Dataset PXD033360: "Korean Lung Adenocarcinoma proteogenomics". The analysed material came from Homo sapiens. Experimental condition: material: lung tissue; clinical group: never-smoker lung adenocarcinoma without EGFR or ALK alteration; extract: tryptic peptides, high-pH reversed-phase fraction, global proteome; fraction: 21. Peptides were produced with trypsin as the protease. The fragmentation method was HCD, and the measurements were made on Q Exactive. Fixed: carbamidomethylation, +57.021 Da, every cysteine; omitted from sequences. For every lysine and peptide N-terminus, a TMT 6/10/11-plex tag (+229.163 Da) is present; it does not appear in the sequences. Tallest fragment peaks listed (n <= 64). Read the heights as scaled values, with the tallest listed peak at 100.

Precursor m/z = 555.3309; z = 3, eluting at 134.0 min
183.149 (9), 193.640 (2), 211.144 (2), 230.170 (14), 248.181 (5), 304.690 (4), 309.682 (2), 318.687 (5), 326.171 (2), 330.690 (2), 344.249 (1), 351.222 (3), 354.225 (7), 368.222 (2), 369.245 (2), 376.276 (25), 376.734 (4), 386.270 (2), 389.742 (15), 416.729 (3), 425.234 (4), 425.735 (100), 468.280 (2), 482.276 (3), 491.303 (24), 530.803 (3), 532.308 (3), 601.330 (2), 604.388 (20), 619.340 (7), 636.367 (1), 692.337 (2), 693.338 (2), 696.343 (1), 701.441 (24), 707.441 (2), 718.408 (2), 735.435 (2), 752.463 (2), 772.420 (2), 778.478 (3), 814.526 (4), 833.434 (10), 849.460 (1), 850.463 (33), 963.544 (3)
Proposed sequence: RYSVDIPLDK
Certainty: 0.99
Could also be: -
Molecular formula: C70[13C]8H128N16[15N]2O21
Calculated mass: 1662.9711 Da
Precursor error: -0.1 ppm
Cleavages seen: 8 of 9
Peptide ends: one end was not made by the enzyme
Order taken from the database: Y2-S3
Annotation: 425.735 [b5++], 850.463 [b5+], 376.276 [y1+], 701.441 [y4+], 491.303 [y2+], 604.388 [y3+], 230.170 [whole tag], 833.434 [b5-NH3+], 183.149 [internal IP-CO], 619.340 [b3-NH3+], 318.687 [b3++], 814.526 [y5+], 530.803 [b7++], 416.729 [b5-H2O++], 351.222 [y4++], 482.276 [b6++], 532.308 [b2-NH3+], 963.544 [b6+], 211.144 [internal IP], 718.408 [b4-NH3+], 735.435 [b4+], 193.640 [b1++], 386.270 [b1+], 707.441 [a4+], 368.222 [b4++], 326.171 [internal DIP], 309.682 [b3-H2O++], 636.367 [b3+]